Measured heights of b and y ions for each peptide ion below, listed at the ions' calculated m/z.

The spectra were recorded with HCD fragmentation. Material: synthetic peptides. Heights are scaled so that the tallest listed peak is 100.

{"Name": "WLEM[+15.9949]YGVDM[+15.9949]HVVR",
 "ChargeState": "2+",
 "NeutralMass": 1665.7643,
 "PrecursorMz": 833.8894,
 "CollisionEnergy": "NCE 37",
 "ms2": {"175.119": [100, "y1"], "274.187": [61, "y2"], "300.171": [100, "b2"], "373.256": [43, "y3"], "386.692": [6, "y6²⁺"], "429.213": [53, "b3"], "464.737": [10, "y8²⁺"], "510.315": [59, "y4"], "546.269": [14, "y9²⁺"], "576.249": [6, "b4"], "657.350": [55, "y5"], "772.377": [49, "y6"], "871.445": [20, "y7"], "928.467": [75, "y8"], "1091.530": [43, "y9"], "1238.566": [6, "y10"], "1367.608": [4, "y11"]}}

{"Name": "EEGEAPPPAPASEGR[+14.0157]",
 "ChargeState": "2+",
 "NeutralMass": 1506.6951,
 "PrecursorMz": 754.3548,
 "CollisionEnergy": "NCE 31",
 "ms2": {"246.156": [2, "y2"], "259.092": [3, "b2"], "316.114": [2, "b3"], "399.709": [5, "y8²⁺"], "445.157": [3, "b4"], "448.235": [37, "y9²⁺"], "496.762": [100, "y10²⁺"], "516.194": [3, "b5"], "532.280": [2, "y11²⁺"], "613.246": [2, "b6"], "630.321": [11, "y6"], "701.358": [2, "y7"], "710.299": [1, "b7"], "798.410": [19, "y8"], "895.463": [29, "y9"], "992.516": [72, "y10"], "1063.553": [9, "y11"], "1249.617": [2, "y13"]}}

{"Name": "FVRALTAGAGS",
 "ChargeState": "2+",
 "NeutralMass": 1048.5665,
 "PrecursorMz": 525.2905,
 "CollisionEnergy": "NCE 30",
 "ms2": {"106.050": [25, "y1"], "163.071": [56, "y2"], "234.108": [6, "y3"], "247.144": [3, "b2"], "291.130": [11, "y4"], "344.711": [1, "b6²⁺"], "362.167": [6, "y5"], "380.229": [3, "b7²⁺"], "403.245": [6, "b3"], "408.740": [25, "b8²⁺"], "444.259": [16, "b9²⁺"], "451.756": [2, "y10²⁺"], "463.215": [7, "y6"], "472.769": [9, "b10²⁺"], "474.282": [3, "b4"], "587.366": [21, "b5"], "647.336": [2, "y8"], "688.414": [21, "b6"], "759.451": [36, "b7"], "803.437": [10, "y9"], "816.473": [86, "b8"], "887.510": [100, "b9"], "944.531": [19, "b10"]}}